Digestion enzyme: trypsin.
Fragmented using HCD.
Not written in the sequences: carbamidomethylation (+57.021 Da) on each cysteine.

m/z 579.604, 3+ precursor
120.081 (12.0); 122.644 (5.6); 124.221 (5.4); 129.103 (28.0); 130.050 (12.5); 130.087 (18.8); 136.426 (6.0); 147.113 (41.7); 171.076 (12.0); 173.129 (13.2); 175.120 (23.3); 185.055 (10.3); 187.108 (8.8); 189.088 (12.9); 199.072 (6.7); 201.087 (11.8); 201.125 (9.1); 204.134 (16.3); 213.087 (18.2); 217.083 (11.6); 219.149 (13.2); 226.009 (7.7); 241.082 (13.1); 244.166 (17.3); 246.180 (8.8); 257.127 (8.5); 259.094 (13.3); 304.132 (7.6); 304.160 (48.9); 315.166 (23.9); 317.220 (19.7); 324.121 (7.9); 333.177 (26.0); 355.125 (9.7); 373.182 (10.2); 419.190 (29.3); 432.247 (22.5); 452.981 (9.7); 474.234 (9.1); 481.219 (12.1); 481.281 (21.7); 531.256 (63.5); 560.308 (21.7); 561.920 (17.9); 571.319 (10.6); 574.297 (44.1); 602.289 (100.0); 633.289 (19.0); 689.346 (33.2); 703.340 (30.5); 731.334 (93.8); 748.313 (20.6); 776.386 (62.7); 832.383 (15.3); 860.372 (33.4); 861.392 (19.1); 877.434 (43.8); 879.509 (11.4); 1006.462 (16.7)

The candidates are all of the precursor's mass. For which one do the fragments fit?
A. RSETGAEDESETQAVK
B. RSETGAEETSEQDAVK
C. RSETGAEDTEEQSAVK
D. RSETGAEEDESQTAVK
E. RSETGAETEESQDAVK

(B)
Matched b and y ions: 9 for A, 16 for B, 9 for C, 11 for D and 14 for E.

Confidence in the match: very strong, 99%
Peak identities: 602.29 = b6, 731.33 = b7, 531.26 = b5, 776.39 = y7, 574.30 = a6, 877.43 = y8, 147.11 = y1, 860.37 = b8, 689.35 = y6, 703.34 = a7, 129.10 = y1-H2O, 432.25 = y4, 560.31 = y5, 317.22 = y3, 130.09 = y1-NH3, 1006.46 = y9, 832.38 = a8, 259.09 = int EE, 241.08 = int EE-H2O, 189.09 = int TS, 481.22 = b9++, 171.08 = int TS-H2O, 201.09 = int AE, 217.08 = int SE, 373.18 = b3, 474.23 = b4, 246.18 = y2, 257.13 = b5-H2O++, 199.07 = int SE-H2O